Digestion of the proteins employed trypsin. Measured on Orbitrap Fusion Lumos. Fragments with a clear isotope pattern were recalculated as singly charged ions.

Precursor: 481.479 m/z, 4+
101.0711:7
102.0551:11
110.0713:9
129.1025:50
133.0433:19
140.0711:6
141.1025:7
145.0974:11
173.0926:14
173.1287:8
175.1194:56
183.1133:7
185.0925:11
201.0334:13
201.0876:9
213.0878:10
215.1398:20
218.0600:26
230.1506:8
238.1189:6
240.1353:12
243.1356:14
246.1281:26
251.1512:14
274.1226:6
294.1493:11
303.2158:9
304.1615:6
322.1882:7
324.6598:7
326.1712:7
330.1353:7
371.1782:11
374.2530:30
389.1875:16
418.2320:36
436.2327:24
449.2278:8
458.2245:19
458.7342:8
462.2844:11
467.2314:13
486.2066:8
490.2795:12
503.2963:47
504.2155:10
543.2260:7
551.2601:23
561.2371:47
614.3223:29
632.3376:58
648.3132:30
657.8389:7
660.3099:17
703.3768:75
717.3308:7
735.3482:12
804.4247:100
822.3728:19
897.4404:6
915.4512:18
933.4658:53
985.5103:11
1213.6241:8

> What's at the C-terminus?
Arginine, R.

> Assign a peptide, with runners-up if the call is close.
KMEDGVGC[Carbamidomethyl]LETAEEAKR
Confidence: 0.99

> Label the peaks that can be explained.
{"immonium E": 102.0551, "immonium C(cam)": 133.0433, "internal TA-CO": 145.0974, "internal TA": 173.0926, "y1": 175.1194, "internal AE": 201.0876, "internal LE-CO": 215.1398, "internal GC[Carbamidomethyl]": 218.0600, "internal LE": 243.1356, "internal C[Carbamidomethyl]L-CO": 246.1281, "internal C[Carbamidomethyl]L": 274.1226, "y2": 303.2158, "b3-H2O": 371.1782, "y3": 374.2530, "b3": 389.1875, "internal EEAK": 458.2245, "b4-H2O": 486.2066, "y4": 503.2963, "b4": 504.2155, "b5-H2O": 543.2260, "b5": 561.2371, "y5": 632.3376, "b6": 660.3099, "y6": 703.3768, "b7": 717.3308, "y7": 804.4247, "y8-H2O": 915.4512, "y8": 933.4658}

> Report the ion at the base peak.
You are looking at y7 at m/z 804.4247, which corresponds to the last 7 residues (TAEEAKR), charge 1+.

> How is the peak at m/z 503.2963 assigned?
The ion y4 accounts for m/z 503.2963: the last 4 residues (EAKR), charge 1+.

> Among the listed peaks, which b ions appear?
b3, b4, b5, b6 and b7.